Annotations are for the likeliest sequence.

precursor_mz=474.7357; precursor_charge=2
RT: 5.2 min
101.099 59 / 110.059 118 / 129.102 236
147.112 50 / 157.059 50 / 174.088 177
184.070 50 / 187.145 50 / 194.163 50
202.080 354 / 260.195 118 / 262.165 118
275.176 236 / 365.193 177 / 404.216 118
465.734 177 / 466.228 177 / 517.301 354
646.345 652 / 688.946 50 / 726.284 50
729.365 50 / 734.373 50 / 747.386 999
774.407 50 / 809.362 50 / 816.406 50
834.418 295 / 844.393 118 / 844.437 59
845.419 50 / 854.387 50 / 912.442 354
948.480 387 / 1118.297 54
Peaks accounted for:
147.112,y(1) +K
275.176,y(3) +GA
404.216,y(4) +E
517.301,y(5) +L
646.345,y(6) +E
747.386,y(7) +T
834.418,y(8) +S
202.080,b(2) +NS
129.102,y(1)-H2O
729.365,y(7)-H2O
365.193,y(7)-H2O²⁺
816.406,y(8)-H2O
184.070,b(2)-H2O
174.088,a(2)
465.734,precursor-H2O²⁺
466.228,precursor-NH3²⁺
Candidate peptides:
  NSTELEGAK: confident
Modified residues: none
Observed mass: 947.457 Da

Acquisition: Sample details: organism: Schwanniomyces etchellsii; strain: CECT 11406; material: yeast cells. For digestion, trypsin was used. The mass spectrometer used for acquisition was TripleTOF 6600+.